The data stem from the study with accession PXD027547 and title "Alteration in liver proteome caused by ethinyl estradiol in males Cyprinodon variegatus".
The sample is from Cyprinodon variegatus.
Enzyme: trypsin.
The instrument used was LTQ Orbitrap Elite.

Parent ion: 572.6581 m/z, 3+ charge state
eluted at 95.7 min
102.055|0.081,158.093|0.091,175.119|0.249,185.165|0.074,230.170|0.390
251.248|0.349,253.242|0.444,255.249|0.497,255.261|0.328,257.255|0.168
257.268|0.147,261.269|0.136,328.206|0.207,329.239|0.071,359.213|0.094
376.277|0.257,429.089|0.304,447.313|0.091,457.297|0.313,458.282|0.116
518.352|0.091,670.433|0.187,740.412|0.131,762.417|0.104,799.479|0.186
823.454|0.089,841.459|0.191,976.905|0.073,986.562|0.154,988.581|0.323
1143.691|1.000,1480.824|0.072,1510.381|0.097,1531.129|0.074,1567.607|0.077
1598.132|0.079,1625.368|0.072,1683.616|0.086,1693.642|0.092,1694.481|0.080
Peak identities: 102.055 imm E | 230.170 cleaved tag | 329.239 b1 | 376.277 y1 | 447.313 y2 | 457.297 b2 | 518.352 y3 | 740.412 b5 | 762.417 y5 | 823.454 b6-H2O | 841.459 b6
Possible identities:
- (tmt)-VQPGETIEDAAK(tmt), high
PTMs: a TMT 6/10/11-plex tag on the N-terminus and a TMT 6/10/11-plex tag on K12
Observed mass: 1714.952 Da
Order not shown by the fragments: P3-E5, E8-D9